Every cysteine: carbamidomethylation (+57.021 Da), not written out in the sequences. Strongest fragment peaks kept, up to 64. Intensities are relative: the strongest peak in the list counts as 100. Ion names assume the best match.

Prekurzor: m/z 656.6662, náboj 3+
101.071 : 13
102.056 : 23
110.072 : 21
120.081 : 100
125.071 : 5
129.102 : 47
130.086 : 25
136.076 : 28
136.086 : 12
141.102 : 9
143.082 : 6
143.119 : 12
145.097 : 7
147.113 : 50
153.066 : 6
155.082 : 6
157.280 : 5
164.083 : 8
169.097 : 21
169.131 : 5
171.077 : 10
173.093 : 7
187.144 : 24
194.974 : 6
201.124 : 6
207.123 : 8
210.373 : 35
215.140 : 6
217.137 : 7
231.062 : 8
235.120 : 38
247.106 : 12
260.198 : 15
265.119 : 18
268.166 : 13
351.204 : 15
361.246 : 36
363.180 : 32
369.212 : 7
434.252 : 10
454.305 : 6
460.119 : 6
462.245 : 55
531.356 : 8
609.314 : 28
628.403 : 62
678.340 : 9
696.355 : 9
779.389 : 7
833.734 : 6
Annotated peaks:
120.081 imm F
628.403 y6
462.245 b4
147.113 y1
129.102 y1-18
235.120 b2
361.246 y3
363.180 b3
609.314 b5
130.086 y1-17
187.144 int(TI-28)
110.072 imm H
169.097 int(PA)
260.198 y2
268.166 int(PAV)
101.071 imm Q
136.086 a1
434.252 a4
678.340 b6-18
141.102 int(PA-28)
696.355 b6
164.083 b1
231.062 int(DD)
207.123 a2
531.356 y5
369.212 int(PAVT)
145.097 int(TA-28)
779.389 b7-18
173.093 int(TA)
215.140 int(TI)
201.124 int(VT)
155.082 int(TA-18)
Top hit: (+26)-HAQVFSTADDNQPAVTIK (highly likely, 85%)
Theoretical neutral mass: 1966.9749 Da; Mass error: +1.0 ppm; Intensity explained: 77%; Cleavages seen: 11 of 17; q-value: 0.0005; Protein match: Chaperone protein DnaK (dnaK, Q0K757); Organism: Cupriavidus necator; Order taken from the database: T7-Q12, A14-V15

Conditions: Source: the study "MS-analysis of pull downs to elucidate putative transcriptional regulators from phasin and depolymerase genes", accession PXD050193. Organism of origin: Cupriavidus necator H16. Experimental condition: strain: Re2058/pCB113 (derived from H16); material: promoter pull-down eluate from crude protein extract; medium: mineral salts medium with canola oil and urea; treatment: promoter DNA pull-down. The digestion used trypsin. Mass spectrometer: Q Exactive HF. These are deconvoluted peaks, so an ion of higher charge, the precursor included, can appear at its 1+ m/z.